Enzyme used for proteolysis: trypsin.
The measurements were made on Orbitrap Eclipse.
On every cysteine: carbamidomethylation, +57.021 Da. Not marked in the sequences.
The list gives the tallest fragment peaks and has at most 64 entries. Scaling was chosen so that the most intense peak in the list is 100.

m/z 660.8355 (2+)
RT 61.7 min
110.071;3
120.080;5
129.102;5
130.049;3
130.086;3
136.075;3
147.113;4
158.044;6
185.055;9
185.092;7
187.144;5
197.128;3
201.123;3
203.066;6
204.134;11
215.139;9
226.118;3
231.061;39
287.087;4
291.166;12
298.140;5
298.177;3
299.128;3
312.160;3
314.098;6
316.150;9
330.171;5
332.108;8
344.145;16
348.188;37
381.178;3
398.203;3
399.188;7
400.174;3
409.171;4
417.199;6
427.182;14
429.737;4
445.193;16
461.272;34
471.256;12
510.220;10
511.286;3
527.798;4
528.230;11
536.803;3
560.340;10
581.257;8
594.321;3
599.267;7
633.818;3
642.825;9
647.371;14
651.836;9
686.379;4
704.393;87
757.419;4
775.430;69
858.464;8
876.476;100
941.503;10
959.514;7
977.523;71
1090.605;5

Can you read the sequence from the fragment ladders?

At charge 2+, a precursor m/z of 660.8355 gives a neutral mass of 1319.656 Da.

Reading from the C-terminal end, the y series starts at water plus a proton (19.018):
y1 147.113: +128.095 = K
y2 204.134: +57.021 = G
y3 291.166: +87.032 = S
y4 348.188: +57.022 = G
y5 461.272: +113.084 = L/I
y6 560.340: +99.068 = V
y7 647.371: +87.031 = S
y8 704.393: +57.022 = G
y9 775.430: +71.037 = A
y10 876.476: +101.046 = T
y11 977.523: +101.047 = T
y12 1090.605: +113.082 = L/I
Spacing between the final y ion and MH+: 230.06 = maybe D + D

Beginning at a proton (1.007), read the b ions from the N-terminus:
b2 231.061: +230.054 = maybe D + D
b3 344.145: +113.084 = L/I
b4 445.193: +101.048 = T

What the steps support is (230.054 Da)LTTAGSVLGSGK; they leave the rest open. Any L could be I.

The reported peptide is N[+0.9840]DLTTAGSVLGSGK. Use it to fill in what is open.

N[+0.9840]D accounts for the 230.054 gap (calc. 230.054).
Total: 1319.657 Da calculated, 1319.656 Da from the precursor.

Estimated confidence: firm, 98%
Ion assignments: y10 = 876.476, y8 = 704.393, y11 = 977.523, y9 = 775.430, b2 = 231.061, y4 = 348.188, y5 = 461.272, b4 = 445.193, b3 = 344.145, b4-H2O = 427.182, y7 = 647.371, y3 = 291.166, b5-H2O = 528.230, y2 = 204.134, y6 = 560.340, a3 = 316.150, precursor-H2O^2 = 651.836, int(LT) = 215.139, y10-H2O = 858.464, y11-H2O = 959.514, b6-H2O = 599.267, a2 = 203.066, a4 = 417.199, int(LT-CO) = 187.144, y1-H2O = 129.102, y12 = 1090.605, y8-H2O = 686.379, y1 = 147.113, y9-H2O = 757.419, y10-H2O^2 = 429.737, y12-H2O^2 = 536.803, y13-H2O^2 = 594.321, int(LT-H2O) = 197.128, y1-NH3 = 130.086